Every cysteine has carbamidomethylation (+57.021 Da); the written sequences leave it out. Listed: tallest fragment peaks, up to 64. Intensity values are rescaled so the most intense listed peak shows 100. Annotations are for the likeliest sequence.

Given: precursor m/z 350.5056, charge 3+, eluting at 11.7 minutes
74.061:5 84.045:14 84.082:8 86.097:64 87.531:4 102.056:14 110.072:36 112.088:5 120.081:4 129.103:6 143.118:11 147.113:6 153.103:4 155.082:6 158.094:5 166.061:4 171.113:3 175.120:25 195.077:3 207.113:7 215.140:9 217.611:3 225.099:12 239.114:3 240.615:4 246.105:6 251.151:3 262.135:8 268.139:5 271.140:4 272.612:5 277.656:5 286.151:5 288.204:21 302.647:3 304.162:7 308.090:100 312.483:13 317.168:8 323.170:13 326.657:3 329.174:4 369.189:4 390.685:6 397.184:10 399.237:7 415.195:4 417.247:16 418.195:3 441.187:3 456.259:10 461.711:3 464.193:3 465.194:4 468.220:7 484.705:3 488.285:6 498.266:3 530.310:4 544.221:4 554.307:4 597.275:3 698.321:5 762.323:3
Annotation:
- y1, 175.120
- y2, 288.204
- y3, 417.247
- y4, 488.285
- b2, 286.151
- b3, 415.195
- y1-NH3, 158.094
- y3-H2O, 399.237
- b2-H2O, 268.139
- b3-H2O, 397.184
- b4-H2O, 544.221
- b4-H2O^2, 272.612
- a1, 102.056
- p-CH4SO^3, 329.174
- immonium E-H2O, 84.045
- immonium L/I, 86.097
- immonium R-NH3, 112.088
Assignment: EREM(ox)AEIR
Confidence: confident
Matched intensity: 36%
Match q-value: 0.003
From protein: Lamin-B1 (LMNB1, P20700)
Protein positions: 343-350
Precursor neutral mass: 1048.495 Da

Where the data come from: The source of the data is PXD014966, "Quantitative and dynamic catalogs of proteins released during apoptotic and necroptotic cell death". The sample derives from Homo sapiens. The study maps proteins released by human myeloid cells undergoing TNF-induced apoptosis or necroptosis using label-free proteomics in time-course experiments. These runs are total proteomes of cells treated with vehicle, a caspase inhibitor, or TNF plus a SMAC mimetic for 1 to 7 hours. The proteins were cleaved with trypsin. Fragmentation type: HCD.